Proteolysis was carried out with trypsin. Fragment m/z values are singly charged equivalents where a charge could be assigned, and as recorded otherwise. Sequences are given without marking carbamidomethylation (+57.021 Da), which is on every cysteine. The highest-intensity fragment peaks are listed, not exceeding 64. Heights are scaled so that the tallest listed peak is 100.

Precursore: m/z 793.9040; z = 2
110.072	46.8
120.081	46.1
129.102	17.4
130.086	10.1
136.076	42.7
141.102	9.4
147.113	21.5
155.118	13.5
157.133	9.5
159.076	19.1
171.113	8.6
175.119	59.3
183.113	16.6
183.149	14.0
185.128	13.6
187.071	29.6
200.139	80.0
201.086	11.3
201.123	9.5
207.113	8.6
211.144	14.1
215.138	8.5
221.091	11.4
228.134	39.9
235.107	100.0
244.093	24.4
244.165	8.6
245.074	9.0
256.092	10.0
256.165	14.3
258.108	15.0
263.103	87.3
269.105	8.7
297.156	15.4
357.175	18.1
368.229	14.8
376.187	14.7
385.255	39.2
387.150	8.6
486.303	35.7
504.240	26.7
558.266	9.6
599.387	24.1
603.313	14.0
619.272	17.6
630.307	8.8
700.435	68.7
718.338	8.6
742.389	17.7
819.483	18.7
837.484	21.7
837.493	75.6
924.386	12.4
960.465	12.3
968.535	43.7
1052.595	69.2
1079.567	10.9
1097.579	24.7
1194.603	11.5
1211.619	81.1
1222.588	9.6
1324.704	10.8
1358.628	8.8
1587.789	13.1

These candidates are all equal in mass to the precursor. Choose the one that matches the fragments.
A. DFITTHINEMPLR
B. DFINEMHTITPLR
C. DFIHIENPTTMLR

B, that is, DFINEMHTITPLR.

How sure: almost certain
Explained peaks: {"y1": 175.119, "y3": 385.255, "y4": 486.303, "y5": 599.387, "y6": 700.435, "y7": 837.493, "y8": 968.535, "y9": 1097.579, "y10": 1211.619, "y11": 1324.704, "b2": 263.103, "b3": 376.187, "b5": 619.272, "y3-NH3": 368.229, "y7-H2O": 819.483, "y9-H2O": 1079.567, "y10-NH3": 1194.603, "a2": 235.107, "PL-CO internal": 183.149, "IN-CO internal": 200.139, "PL internal": 211.144, "TI internal": 215.138, "IN internal": 228.134, "NE internal": 244.093, "MH internal": 269.105, "INE internal": 357.175, "immonium H": 110.072, "immonium F": 120.081}